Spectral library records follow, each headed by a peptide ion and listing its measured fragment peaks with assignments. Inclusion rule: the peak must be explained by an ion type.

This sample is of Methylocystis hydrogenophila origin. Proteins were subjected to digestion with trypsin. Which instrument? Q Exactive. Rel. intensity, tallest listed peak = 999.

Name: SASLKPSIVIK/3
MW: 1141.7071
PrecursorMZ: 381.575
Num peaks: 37
84.08 272 imm. K-NH3
86.10 483 imm. L/I
101.11 19 imm. K
129.10 959 y1-H2O
130.09 132 y1-NH3
131.08 999 a2
147.11 234 y1
159.08 304 b2
173.13 224 int SL-CO
185.09 24 int PS
185.16 64 int IV-CO
201.12 48 int SL
213.16 26 int IV
242.19 57 y2-H2O
246.11 24 b3
260.20 111 y2
280.16 29 int PSI-H2O
298.17 77 int PSI
300.19 16 int SIV
313.19 21 int KPS
328.72 34 y6(2+)
341.18 18 b4-H2O
359.26 67 y3
375.57 16 parent-H2O(3+)
384.25 46 y7-NH3(2+)
392.77 116 y7(2+)
397.24 130 int PSIV
426.27 16 int SLKP
472.35 15 y4
492.83 183 y9(2+)
510.33 43 int PSIVI
519.34 30 y10-H2O(2+)
528.35 55 y10(2+)
559.38 25 y5
638.42 44 y6-H2O
656.43 476 y6
784.53 90 y7
Posterior probability: 99%